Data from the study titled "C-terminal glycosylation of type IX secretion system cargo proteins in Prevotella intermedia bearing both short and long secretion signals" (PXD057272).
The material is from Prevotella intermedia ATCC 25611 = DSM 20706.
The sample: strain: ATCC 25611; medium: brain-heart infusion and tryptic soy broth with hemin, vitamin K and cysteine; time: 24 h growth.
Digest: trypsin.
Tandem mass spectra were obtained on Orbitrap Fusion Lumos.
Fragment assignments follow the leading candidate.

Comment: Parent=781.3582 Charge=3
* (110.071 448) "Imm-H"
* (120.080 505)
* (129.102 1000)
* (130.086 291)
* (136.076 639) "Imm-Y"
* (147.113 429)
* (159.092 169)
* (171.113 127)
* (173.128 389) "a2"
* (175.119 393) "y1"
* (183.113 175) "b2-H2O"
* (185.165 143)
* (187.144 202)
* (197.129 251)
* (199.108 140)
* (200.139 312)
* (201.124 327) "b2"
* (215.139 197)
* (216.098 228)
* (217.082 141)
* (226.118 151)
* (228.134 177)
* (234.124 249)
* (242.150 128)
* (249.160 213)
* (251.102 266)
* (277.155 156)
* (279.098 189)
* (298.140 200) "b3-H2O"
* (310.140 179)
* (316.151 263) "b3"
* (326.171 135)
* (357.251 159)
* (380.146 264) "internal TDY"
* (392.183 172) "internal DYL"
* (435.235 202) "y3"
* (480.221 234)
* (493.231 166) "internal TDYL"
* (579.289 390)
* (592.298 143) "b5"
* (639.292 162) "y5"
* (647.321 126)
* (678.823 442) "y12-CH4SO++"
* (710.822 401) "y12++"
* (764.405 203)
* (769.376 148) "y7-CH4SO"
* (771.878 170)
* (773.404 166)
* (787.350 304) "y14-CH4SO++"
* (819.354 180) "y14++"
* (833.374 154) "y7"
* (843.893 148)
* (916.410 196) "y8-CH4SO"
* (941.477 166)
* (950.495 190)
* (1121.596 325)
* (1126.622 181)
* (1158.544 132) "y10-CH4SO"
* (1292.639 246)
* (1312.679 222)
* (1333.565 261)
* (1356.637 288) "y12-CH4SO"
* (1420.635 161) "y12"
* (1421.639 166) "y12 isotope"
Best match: VTDYLIGC(cam)PTEIM(ox)GHGM(ox)PYR
Probability: 0.90
Modifications: carbamidomethylation on C8, oxidation on M13 and oxidation on M17; Formula: C101H156N26O32S3; Calculated mass: 2341.0541 Da; Precursor mass error: -0.6 ppm; Backbone bonds with an ion: 9 of 19; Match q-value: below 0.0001